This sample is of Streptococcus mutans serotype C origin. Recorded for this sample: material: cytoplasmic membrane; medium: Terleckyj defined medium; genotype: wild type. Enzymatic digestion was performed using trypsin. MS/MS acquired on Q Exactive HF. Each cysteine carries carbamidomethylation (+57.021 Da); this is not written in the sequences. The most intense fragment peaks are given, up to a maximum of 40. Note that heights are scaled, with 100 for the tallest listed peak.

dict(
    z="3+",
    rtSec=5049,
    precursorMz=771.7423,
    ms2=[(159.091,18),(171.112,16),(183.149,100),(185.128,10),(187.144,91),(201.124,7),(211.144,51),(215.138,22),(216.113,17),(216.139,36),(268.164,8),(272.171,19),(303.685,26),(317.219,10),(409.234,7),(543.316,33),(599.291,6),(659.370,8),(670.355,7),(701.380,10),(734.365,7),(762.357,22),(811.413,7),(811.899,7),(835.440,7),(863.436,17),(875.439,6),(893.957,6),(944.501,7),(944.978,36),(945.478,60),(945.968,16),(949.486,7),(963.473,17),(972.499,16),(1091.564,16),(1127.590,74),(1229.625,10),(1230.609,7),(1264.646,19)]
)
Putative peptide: TLPIYGLQYHPESIGTPEGLK - 0.90
Theoretical neutral mass: 2312.2052 Da; Error: -0.1 ppm; Cleavages seen: 9 of 20; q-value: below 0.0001; Protein match: Aminodeoxychorismate/anthranilate synthase component II (IGS65_005265, A0AAX1K0T0); Position in protein: 157-177; Taxon: Streptococcus mutans; Precursor neutral mass: 2312.205 Da; Order not fixed by the main ion series: T1-L2, P3-I4, G6-Y9, P11-I14, P17-E18, G19-K21
Matched peaks:
- a2, 187.14
- b2, 215.14
- y3, 317.22
- y5, 543.32
- y7, 701.38
- b15(2+), 835.44
- y16(2+), 863.44
- y17(2+), 944.98
- y17(2+)+i, 945.48
- y11, 1127.59
- y12, 1264.65